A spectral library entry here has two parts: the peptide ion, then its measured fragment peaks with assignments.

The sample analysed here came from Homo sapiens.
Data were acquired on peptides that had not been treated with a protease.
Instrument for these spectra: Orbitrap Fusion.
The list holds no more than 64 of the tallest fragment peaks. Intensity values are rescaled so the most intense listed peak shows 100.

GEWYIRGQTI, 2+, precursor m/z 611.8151
pico 102.055 intens. 3 "immonium E"
pico 110.071 intens. 6
pico 115.087 intens. 2
pico 120.081 intens. 4
pico 129.102 intens. 5
pico 130.065 intens. 2
pico 132.080 intens. 3
pico 132.102 intens. 6 "y1+"
pico 136.076 intens. 7 "immonium Y"
pico 141.066 intens. 9
pico 159.077 intens. 10 "a2+"
pico 159.092 intens. 79 "immonium W"
pico 173.440 intens. 14
pico 187.072 intens. 7 "b2+"
pico 187.087 intens. 3
pico 188.071 intens. 2
pico 215.139 intens. 3 "y2-H2O+"
pico 233.150 intens. 10 "y2+"
pico 267.109 intens. 9
pico 299.063 intens. 4
pico 305.128 intens. 4
pico 307.066 intens. 2
pico 316.882 intens. 4
pico 316.917 intens. 4
pico 316.940 intens. 5
pico 316.961 intens. 3
pico 316.980 intens. 3
pico 322.156 intens. 8
pico 339.113 intens. 9
pico 348.168 intens. 5
pico 355.071 intens. 11
pico 355.139 intens. 3 "b3-H2O+"
pico 357.067 intens. 2
pico 366.177 intens. 3
pico 371.167 intens. 3
pico 373.151 intens. 10 "b3+"
pico 384.193 intens. 3
pico 421.908 intens. 3
pico 421.951 intens. 2
pico 508.223 intens. 3
pico 557.307 intens. 10 "y5-NH3+"
pico 565.213 intens. 3
pico 574.334 intens. 27 "y5+"
pico 583.374 intens. 6
pico 607.376 intens. 3
pico 624.003 intens. 3
pico 670.389 intens. 3 "y6-NH3+"
pico 687.417 intens. 55 "y6+"
pico 733.060 intens. 3
pico 737.395 intens. 4
pico 804.417 intens. 4
pico 805.403 intens. 6 "b6+"
pico 833.450 intens. 13 "y7-NH3+"
pico 850.479 intens. 100 "y7+"
pico 862.422 intens. 4 "b7+"
pico 880.237 intens. 4
pico 880.365 intens. 4
pico 923.473 intens. 9
pico 962.483 intens. 17 "a8+"
pico 990.477 intens. 6 "b8+"
pico 1019.528 intens. 4 "y8-NH3+"
pico 1036.557 intens. 42 "y8+"
pico 1063.540 intens. 4
pico 1073.515 intens. 5 "b9-H2O+"
Est. probability: 0.99

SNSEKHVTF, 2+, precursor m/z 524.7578
pico 110.071 intens. 11 "immonium H"
pico 115.050 intens. 10
pico 120.081 intens. 13 "immonium F"
pico 129.102 intens. 11
pico 157.061 intens. 18
pico 166.086 intens. 31 "y1+"
pico 167.045 intens. 4
pico 173.129 intens. 4 "int. VT-CO"
pico 174.087 intens. 8 "a2+"
pico 185.056 intens. 11 "b2-NH3+"
pico 201.124 intens. 6 "int. VT"
pico 202.083 intens. 28 "b2+"
pico 209.140 intens. 9 "int. HV-CO"
pico 221.129 intens. 5
pico 231.124 intens. 38
pico 237.135 intens. 14 "int. HV"
pico 240.134 intens. 3
pico 249.123 intens. 7 "y2-H2O+"
pico 267.134 intens. 35 "y2+"
pico 289.115 intens. 4 "b3+"
pico 333.646 intens. 5 "b6-NH3++"
pico 338.182 intens. 4 "int. HVT"
pico 342.161 intens. 7 "b6++"
pico 369.183 intens. 3
pico 377.695 intens. 8
pico 400.147 intens. 4 "b4-H2O+"
pico 424.219 intens. 3 "y7++"
pico 448.265 intens. 3
pico 464.225 intens. 22
pico 466.278 intens. 6 "int. KHVT"
pico 482.238 intens. 6 "int. SEKH"
pico 485.251 intens. 4 "y4-H2O+"
pico 503.262 intens. 13 "y4+"
pico 515.752 intens. 5 "prec-H2O++"
pico 553.310 intens. 5
pico 561.241 intens. 3
pico 563.297 intens. 5
pico 578.269 intens. 5
pico 581.305 intens. 32
pico 589.236 intens. 3
pico 595.321 intens. 4
pico 607.247 intens. 4
pico 618.339 intens. 3
pico 631.355 intens. 7 "y5+"
pico 638.290 intens. 4
pico 639.322 intens. 5
pico 647.293 intens. 4
pico 648.274 intens. 17
pico 664.342 intens. 6
pico 665.301 intens. 100 "b6-H2O+"
pico 678.320 intens. 5
pico 682.352 intens. 13
pico 683.308 intens. 15 "b6+"
pico 706.313 intens. 4
pico 754.381 intens. 9 "a7+"
pico 760.399 intens. 5 "y6+"
pico 764.368 intens. 4 "b7-H2O+"
pico 765.353 intens. 8 "b7-NH3+"
pico 782.380 intens. 28 "b7+"
pico 829.422 intens. 8 "y7-H2O+"
pico 847.431 intens. 18 "y7+"
pico 865.402 intens. 7
pico 883.429 intens. 9 "b8+"
pico 1048.512 intens. 8 "prec+"
Est. probability: 0.99

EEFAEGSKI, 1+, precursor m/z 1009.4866
pico 147.112 intens. 5
pico 173.442 intens. 89
pico 182.032 intens. 5
pico 184.809 intens. 5
pico 198.124 intens. 6 "int. SK-H2O"
pico 200.813 intens. 5
pico 201.087 intens. 12 "int. AE"
pico 216.134 intens. 33 "int. SK"
pico 219.113 intens. 11 "int. FA"
pico 231.098 intens. 8 "a2+"
pico 241.082 intens. 12
pico 246.782 intens. 6
pico 255.107 intens. 7
pico 255.146 intens. 8 "int. GSK-H2O"
pico 259.093 intens. 45 "b2+"
pico 260.197 intens. 42 "y2+"
pico 271.660 intens. 6
pico 273.156 intens. 7 "int. GSK"
pico 277.118 intens. 6 "int. EF"
pico 314.300 intens. 8
pico 314.336 intens. 8
pico 314.364 intens. 12
pico 314.386 intens. 10
pico 314.423 intens. 10
pico 324.131 intens. 11
pico 327.128 intens. 10
pico 347.230 intens. 15 "y3+"
pico 348.155 intens. 15 "int. EFA"
pico 360.155 intens. 16
pico 384.190 intens. 10
pico 386.240 intens. 9 "y4-H2O+"
pico 388.151 intens. 100
pico 402.199 intens. 8 "int. EGSK"
pico 404.251 intens. 57 "y4+"
pico 406.162 intens. 48 "b3+"
pico 418.500 intens. 15
pico 418.541 intens. 10
pico 459.188 intens. 17 "b4-H2O+"
pico 477.202 intens. 9 "b4+"
pico 515.281 intens. 19 "y5-H2O+"
pico 533.293 intens. 45 "y5+"
pico 604.331 intens. 35 "y6+"
pico 611.662 intens. 9
pico 751.403 intens. 21 "y7+"
pico 896.406 intens. 32
pico 991.478 intens. 65 "prec-H2O+"
Est. probability: 0.99

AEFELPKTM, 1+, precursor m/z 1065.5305
pico 171.105 intens. 1
pico 173.092 intens. 3 "a2+"
pico 173.438 intens. 13
pico 173.448 intens. 6
pico 183.149 intens. 1
pico 183.890 intens. 1
pico 185.129 intens. 1
pico 201.087 intens. 27 "b2+"
pico 211.144 intens. 1
pico 226.155 intens. 100
pico 229.286 intens. 2
pico 243.134 intens. 2
pico 249.124 intens. 9
pico 251.106 intens. 7 "y2+"
pico 258.144 intens. 2
pico 259.108 intens. 3
pico 265.165 intens. 3
pico 269.150 intens. 3
pico 277.118 intens. 33
pico 278.029 intens. 1
pico 303.134 intens. 3
pico 307.572 intens. 1
pico 309.192 intens. 5 "int. PKT-H2O"
pico 314.172 intens. 2
pico 316.688 intens. 3
pico 316.717 intens. 4
pico 316.743 intens. 4
pico 316.765 intens. 3
pico 316.784 intens. 2
pico 327.203 intens. 16 "int. PKT"
pico 339.239 intens. 6 "int. LPK"
pico 348.156 intens. 31 "b3+"
pico 361.191 intens. 3 "y3-H2O+"
pico 379.201 intens. 13 "y3+"
pico 388.152 intens. 3 "int. EFE-H2O"
pico 390.204 intens. 9 "int. FEL"
pico 406.163 intens. 5 "int. EFE"
pico 414.167 intens. 2
pico 415.716 intens. 2
pico 416.218 intens. 2
pico 421.616 intens. 2
pico 421.668 intens. 2
pico 421.703 intens. 2
pico 422.277 intens. 2
pico 434.157 intens. 9
pico 449.205 intens. 12 "a4+"
pico 458.245 intens. 19 "y4-H2O+"
pico 459.186 intens. 2 "b4-H2O+"
pico 463.375 intens. 2
pico 476.254 intens. 56 "y4+"
pico 477.198 intens. 32 "b4+"
pico 545.260 intens. 2
pico 562.289 intens. 2
pico 574.250 intens. 4
pico 588.936 intens. 3
pico 589.339 intens. 7 "y5+"
pico 780.578 intens. 2
pico 879.752 intens. 3
pico 916.480 intens. 3 "b8+"
Est. probability: 0.99

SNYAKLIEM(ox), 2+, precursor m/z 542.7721
pico 115.050 intens. 21
pico 120.081 intens. 18
pico 129.102 intens. 44
pico 136.076 intens. 37 "immonium Y"
pico 147.113 intens. 5
pico 154.050 intens. 10
pico 157.061 intens. 36
pico 166.054 intens. 67 "y1+"
pico 167.045 intens. 9
pico 173.129 intens. 14
pico 173.442 intens. 22
pico 185.056 intens. 26 "b2-NH3+"
pico 195.077 intens. 13
pico 197.165 intens. 7
pico 200.139 intens. 14 "int. AK"
pico 202.083 intens. 100 "b2+"
pico 213.087 intens. 55
pico 235.075 intens. 11
pico 243.134 intens. 5 "int. IE"
pico 259.074 intens. 12
pico 277.086 intens. 62 "y2-H2O+"
pico 295.096 intens. 18 "y2+"
pico 313.226 intens. 7 "int. AKL"
pico 314.592 intens. 5
pico 320.125 intens. 31
pico 347.167 intens. 18
pico 348.120 intens. 9 "b3-NH3+"
pico 355.271 intens. 15 "int. KLI"
pico 357.250 intens. 21
pico 363.202 intens. 7 "int. YAK"
pico 365.146 intens. 33 "b3+"
pico 383.265 intens. 11
pico 391.162 intens. 17
pico 419.157 intens. 19 "b4-NH3+"
pico 426.309 intens. 7 "int. AKLI"
pico 436.184 intens. 7 "b4+"
pico 443.196 intens. 5
pico 458.276 intens. 16
pico 476.287 intens. 48 "int. YAKL"
pico 484.313 intens. 7 "int. KLIE"
pico 521.264 intens. 7 "y4+"
pico 555.350 intens. 8
pico 561.375 intens. 6
pico 585.362 intens. 15 "y5-CH4SO+"
pico 589.371 intens. 26
pico 631.351 intens. 7 "y5-H2O+"
pico 642.327 intens. 14
pico 649.362 intens. 41 "y5+"
pico 656.400 intens. 15 "y6-CH4SO+"
pico 659.351 intens. 6 "b6-H2O+"
pico 660.335 intens. 36 "b6-NH3+"
pico 677.362 intens. 39 "b6+"
pico 702.387 intens. 5 "y6-H2O+"
pico 718.415 intens. 15
pico 720.394 intens. 53 "y6+"
pico 749.433 intens. 18
pico 756.392 intens. 7
pico 773.420 intens. 14 "b7-NH3+"
pico 778.418 intens. 8
pico 790.443 intens. 6 "b7+"
pico 850.480 intens. 24
pico 883.463 intens. 49 "y7+"
pico 1001.420 intens. 6
pico 1012.440 intens. 6
Est. probability: 0.99

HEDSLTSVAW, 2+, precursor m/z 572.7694
pico 102.055 intens. 5 "immonium E"
pico 110.071 intens. 25 "immonium H"
pico 120.081 intens. 13
pico 129.102 intens. 15
pico 132.102 intens. 8
pico 136.076 intens. 31
pico 146.060 intens. 8
pico 159.092 intens. 25 "immonium W"
pico 173.092 intens. 7
pico 173.129 intens. 6
pico 173.443 intens. 18
pico 187.145 intens. 5
pico 188.071 intens. 100
pico 189.088 intens. 4 "int. TS"
pico 199.181 intens. 10
pico 201.087 intens. 6
pico 205.097 intens. 61 "y1+"
pico 207.113 intens. 5
pico 209.140 intens. 11
pico 244.166 intens. 11
pico 253.094 intens. 5
pico 267.109 intens. 8 "b2+"
pico 276.134 intens. 28 "y2+"
pico 364.127 intens. 5 "b3-H2O+"
pico 367.660 intens. 9
pico 369.142 intens. 6
pico 376.665 intens. 13 "b7-H2O++"
pico 382.138 intens. 10 "b3+"
pico 386.205 intens. 6
pico 451.158 intens. 7 "b4-H2O+"
pico 469.171 intens. 16 "b4+"
pico 536.248 intens. 5
pico 554.259 intens. 8 "a5+"
pico 564.244 intens. 15 "prec-NH3++"
pico 582.257 intens. 15 "b5+"
pico 628.311 intens. 6
pico 665.289 intens. 26 "b6-H2O+"
pico 682.393 intens. 5
pico 683.301 intens. 5 "b6+"
pico 734.311 intens. 33
pico 741.391 intens. 4
pico 752.321 intens. 56 "b7-H2O+"
pico 770.330 intens. 30 "b7+"
pico 771.401 intens. 28
pico 783.443 intens. 4
pico 786.447 intens. 8
pico 795.402 intens. 5
pico 811.434 intens. 14
pico 833.387 intens. 4
pico 842.443 intens. 4
pico 851.390 intens. 23 "b8-H2O+"
pico 856.541 intens. 4
pico 866.406 intens. 5
pico 869.409 intens. 7 "b8+"
pico 870.432 intens. 22
pico 878.823 intens. 5
pico 884.586 intens. 4
pico 907.500 intens. 6
pico 912.482 intens. 17
pico 918.471 intens. 23
pico 922.433 intens. 11 "b9-H2O+"
pico 940.456 intens. 14
pico 941.477 intens. 11
pico 1096.436 intens. 4
Est. probability: 0.99